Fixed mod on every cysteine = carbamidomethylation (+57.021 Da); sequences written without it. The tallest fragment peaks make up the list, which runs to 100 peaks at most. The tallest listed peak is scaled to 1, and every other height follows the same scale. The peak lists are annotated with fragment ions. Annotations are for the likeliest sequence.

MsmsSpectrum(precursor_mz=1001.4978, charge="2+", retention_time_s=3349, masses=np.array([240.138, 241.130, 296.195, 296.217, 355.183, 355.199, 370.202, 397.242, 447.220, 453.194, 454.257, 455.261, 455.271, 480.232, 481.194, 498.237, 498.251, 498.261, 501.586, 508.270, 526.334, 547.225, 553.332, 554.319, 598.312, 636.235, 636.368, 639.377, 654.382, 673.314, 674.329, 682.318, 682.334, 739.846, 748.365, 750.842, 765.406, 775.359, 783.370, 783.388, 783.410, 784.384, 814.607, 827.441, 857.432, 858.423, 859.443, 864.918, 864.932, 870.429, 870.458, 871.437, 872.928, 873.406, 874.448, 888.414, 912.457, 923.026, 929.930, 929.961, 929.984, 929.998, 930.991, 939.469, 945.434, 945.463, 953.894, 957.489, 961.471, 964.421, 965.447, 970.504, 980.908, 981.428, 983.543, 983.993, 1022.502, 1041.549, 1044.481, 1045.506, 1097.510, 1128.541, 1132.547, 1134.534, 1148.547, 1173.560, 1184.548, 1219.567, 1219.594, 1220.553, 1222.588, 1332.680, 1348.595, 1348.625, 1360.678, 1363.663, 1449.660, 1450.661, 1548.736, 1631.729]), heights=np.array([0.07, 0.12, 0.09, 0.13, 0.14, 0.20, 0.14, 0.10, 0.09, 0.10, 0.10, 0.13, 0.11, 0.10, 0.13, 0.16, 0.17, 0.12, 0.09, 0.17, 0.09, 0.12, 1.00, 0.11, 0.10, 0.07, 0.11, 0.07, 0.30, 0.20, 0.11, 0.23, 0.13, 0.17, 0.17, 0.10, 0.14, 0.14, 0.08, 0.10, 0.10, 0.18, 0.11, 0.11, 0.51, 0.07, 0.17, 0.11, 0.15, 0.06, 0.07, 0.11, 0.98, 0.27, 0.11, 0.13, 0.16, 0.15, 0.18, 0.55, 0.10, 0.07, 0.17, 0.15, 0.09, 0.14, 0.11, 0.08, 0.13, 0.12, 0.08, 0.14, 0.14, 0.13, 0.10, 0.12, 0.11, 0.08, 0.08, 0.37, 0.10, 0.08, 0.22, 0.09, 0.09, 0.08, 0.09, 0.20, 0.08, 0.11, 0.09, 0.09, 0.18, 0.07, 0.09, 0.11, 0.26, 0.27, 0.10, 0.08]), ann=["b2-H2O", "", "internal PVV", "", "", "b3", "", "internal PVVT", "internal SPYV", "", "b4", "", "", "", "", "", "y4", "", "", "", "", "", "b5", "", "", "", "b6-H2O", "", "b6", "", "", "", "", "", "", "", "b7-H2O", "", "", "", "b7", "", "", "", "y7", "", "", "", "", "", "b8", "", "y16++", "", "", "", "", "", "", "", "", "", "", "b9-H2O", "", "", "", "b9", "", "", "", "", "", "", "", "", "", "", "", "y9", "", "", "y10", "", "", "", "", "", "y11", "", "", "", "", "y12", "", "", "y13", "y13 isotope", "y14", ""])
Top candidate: [Carbamyl]-TLPVVTESSTSPYVTSYK, very likely, 90%
Modified residues: carbamylation on the N-terminus | Formula: C89H140N20O32 | Precursor mass error: -6.6 ppm | Explained intensity: 37% | Bond coverage: 10 of 17 | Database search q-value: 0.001 | Stretches of unproven order: T1-L2, T10-S11, P12-V14, T15-K18

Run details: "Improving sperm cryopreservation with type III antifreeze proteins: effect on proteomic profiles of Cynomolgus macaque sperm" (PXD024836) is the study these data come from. Conditions of this sample: organism: Macaca fascicularis; material: sperm. For digestion, trypsin was used. Data acquired on timsTOF Pro.